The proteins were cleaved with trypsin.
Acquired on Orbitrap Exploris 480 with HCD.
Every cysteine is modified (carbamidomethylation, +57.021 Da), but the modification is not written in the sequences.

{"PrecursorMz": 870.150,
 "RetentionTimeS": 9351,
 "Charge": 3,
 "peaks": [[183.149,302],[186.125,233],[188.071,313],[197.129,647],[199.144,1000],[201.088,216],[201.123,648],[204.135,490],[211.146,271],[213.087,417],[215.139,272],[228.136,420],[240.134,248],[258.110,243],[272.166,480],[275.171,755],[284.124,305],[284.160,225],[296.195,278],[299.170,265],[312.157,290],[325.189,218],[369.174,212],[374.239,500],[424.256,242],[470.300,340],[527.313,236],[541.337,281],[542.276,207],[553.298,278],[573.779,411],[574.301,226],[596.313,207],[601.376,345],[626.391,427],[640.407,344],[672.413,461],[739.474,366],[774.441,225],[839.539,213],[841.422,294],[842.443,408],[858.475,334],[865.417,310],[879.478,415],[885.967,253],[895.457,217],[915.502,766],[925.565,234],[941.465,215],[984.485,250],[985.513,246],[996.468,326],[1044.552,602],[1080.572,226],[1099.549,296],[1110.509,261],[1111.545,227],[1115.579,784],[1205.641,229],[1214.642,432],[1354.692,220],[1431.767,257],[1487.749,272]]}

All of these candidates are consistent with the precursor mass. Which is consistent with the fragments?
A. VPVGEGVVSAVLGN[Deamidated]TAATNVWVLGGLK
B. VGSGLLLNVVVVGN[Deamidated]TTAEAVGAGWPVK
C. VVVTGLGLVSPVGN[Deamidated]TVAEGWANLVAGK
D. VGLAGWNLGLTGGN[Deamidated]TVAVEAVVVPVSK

C fits best. Looking at matched b and y ions, we get 3 for A, 2 for B, 18 for C and 0 for D.

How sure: 0.95
What each peak is:
b_2: 199.14
y_11: 1115.58
y_9: 915.50
y_3: 275.17
internal VT: 201.12
internal PV: 197.13
y_10: 1044.55
y_4: 374.24
y_2: 204.14
y_7: 672.41
y_12: 1214.64
b_7: 626.39
internal NL: 228.14
y_17^2+: 842.44
b_8: 739.47
y_6: 601.38
y_5-17: 470.30
y_8: 858.48
y_15: 1487.75
internal ANL: 299.17
y_18^2+: 885.97
internal AEG: 258.11
b_10: 925.57
y_2-18: 186.13
y_25^2+: 1205.64
internal VSP: 284.16
internal AE: 201.09
internal PVGN[Deamidated]: 369.17